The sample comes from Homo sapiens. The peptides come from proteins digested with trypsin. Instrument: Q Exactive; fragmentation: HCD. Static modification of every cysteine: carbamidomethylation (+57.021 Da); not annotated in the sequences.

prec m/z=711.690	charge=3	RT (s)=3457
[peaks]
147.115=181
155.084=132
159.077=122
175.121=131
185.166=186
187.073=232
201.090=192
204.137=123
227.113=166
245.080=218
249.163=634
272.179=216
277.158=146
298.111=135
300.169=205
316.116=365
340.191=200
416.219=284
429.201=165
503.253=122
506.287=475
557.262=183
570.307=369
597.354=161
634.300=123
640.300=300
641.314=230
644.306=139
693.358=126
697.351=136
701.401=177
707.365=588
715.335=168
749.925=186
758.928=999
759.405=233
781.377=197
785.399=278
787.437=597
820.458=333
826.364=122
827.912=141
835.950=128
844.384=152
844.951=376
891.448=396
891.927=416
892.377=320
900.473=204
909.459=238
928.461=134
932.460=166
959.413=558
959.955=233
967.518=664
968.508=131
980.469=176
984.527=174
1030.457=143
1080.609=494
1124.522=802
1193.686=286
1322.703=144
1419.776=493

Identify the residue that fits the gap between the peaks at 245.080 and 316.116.
Gap: 71.036 | Match: alanine (A) | Residue mass: 71.037

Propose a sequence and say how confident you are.
EDAEDGPPELLFIHGGHTAK (0.99)

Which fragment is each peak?
y1 = 147.115; internal GP = 155.084; internal DA-CO = 159.077; internal DA = 187.073; internal AE = 201.090; b2 = 245.080; b3-H2O = 298.111; b3 = 316.116; internal PEL = 340.191; y6 = 570.307; y11^2 = 597.354; y13-H2O^2 = 701.401; y7 = 707.365; y14-H2O^2 = 749.925; y14^2 = 758.928; y15^2 = 787.437; y8 = 820.458; y16-H2O^2 = 835.950; y16^2 = 844.951; y17-H2O^2 = 900.473; y17^2 = 909.459; y9 = 967.518; y10 = 1080.609; y11 = 1193.686; y13 = 1419.776

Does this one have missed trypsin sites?
No.

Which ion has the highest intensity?
The signal at m/z 758.928 is annotated y14^2: the last 14 residues (PPELLFIHGGHTAK), charge 2+.

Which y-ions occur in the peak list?
y1, y6, y7, y8, y9, y10, y11, y13, y14, y15, y16 and y17.

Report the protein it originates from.
Histone-binding protein RBBP4 (RBBP4, Q09028), residues 357 to 376; the same sequence is also encoded elsewhere (other genes: 1).